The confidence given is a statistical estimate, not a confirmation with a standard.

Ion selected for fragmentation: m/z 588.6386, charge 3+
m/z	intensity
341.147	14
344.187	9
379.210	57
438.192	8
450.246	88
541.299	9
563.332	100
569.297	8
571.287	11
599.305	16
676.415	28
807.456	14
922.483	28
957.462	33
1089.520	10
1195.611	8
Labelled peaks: 379.210 is y3 +GFR, 450.246 is y4 +A, 563.332 is y5 +L, 676.415 is y6 +L, 807.456 is y7 +M, 922.483 is y8 +D, 1195.611 is y11 +SSV, 569.297 is b6, 957.462 is b10, 341.147 is b4-H2O, 541.299 is a6, 599.305 is internal-PISSVD
Top hit: AASEPISSVDMLLAGFR [good, 90%]
Elemental formula: C77H126N20O25S; Error: +0.9 ppm; Source protein: Glutamate--cysteine ligase (MXAN_5806, Q1D080); Location: 8-24; Protein's organism: Myxococcus xanthus; Measured neutral mass: 1762.894 Da

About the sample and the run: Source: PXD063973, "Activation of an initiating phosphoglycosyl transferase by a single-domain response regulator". Sample origin: Myxococcus xanthus DK 1622. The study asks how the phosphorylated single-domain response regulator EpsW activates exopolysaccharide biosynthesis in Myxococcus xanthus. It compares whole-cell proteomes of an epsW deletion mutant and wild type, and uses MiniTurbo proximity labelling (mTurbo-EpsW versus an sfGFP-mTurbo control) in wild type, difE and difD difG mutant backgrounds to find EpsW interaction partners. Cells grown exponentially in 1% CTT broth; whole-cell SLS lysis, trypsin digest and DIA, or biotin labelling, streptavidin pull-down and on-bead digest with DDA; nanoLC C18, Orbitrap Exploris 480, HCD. Sample details: strain: DK1622 background; material: cells. The peptides come from proteins digested with trypsin. Fragmentation: HCD; instrument: Orbitrap Exploris 480.